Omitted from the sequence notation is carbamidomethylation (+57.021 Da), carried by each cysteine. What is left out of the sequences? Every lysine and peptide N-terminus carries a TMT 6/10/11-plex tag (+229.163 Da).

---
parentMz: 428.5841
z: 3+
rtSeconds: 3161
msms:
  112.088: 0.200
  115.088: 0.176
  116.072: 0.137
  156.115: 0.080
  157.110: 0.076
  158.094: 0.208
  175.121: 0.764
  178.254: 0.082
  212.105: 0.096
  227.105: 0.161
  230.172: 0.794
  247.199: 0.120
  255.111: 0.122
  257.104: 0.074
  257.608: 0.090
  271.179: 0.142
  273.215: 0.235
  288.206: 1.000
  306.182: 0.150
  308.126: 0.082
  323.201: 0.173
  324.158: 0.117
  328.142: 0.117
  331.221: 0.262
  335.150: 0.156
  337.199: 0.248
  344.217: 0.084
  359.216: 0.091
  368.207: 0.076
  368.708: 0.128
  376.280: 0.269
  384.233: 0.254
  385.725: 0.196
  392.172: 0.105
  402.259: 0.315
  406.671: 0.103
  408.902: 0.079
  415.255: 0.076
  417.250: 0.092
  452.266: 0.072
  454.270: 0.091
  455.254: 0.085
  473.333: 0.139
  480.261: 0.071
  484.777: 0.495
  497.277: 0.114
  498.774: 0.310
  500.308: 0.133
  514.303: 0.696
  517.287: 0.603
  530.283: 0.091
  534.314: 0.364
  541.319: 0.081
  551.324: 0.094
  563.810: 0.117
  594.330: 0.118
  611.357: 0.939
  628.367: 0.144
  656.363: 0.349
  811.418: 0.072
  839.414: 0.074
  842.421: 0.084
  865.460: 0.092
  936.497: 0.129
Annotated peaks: Imm-R-NH3 at 112.088; y1-H2O at 157.110; y1-NH3 at 158.094; y1 at 175.121; PE internal at 227.105; cleaved tag at 230.172; y2-NH3 at 271.179; y2 at 288.206; y5++ at 306.182; PPE internal at 324.158; b1 at 331.221; b4++ at 337.199; y6++ at 384.233; b5++ at 385.725; b2 at 402.259; y3 at 417.250; RPPE internal at 480.261; y4-NH3 at 497.277; b7++ at 498.774; y4 at 514.303; b3 at 517.287; y5-NH3 at 594.330; y5 at 611.357; b4-NH3 at 656.363; y7-NH3 at 865.460; y8-NH3 at 936.497
First choice: TADRPPELR
Certainty: near certain, 99%
Chemical formula: C52[13C]4H95N16[15N]O17; Theoretical neutral mass: 1282.7196 Da; Precursor error: +8.4 ppm; Matched intensity: 63%; Species: Desulfitobacterium hafniense; Precursor neutral mass: 1282.730 Da; Peptide ends: one end was not made by the enzyme

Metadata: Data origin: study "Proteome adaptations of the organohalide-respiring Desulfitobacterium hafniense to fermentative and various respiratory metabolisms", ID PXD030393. Taxonomy: Desulfitobacterium hafniense DCB-2. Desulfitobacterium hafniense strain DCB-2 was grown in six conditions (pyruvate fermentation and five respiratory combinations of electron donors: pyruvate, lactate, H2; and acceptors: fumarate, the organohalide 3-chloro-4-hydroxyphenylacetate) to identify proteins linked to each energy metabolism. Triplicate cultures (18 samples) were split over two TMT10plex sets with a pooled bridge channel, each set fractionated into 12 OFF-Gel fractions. Recorded for this sample: strain: DCB-2; material: cells; extract: OFF-Gel peptide fraction; fraction: 07. Proteins were subjected to digestion with trypsin. Acquired on Orbitrap Fusion Lumos with HCD.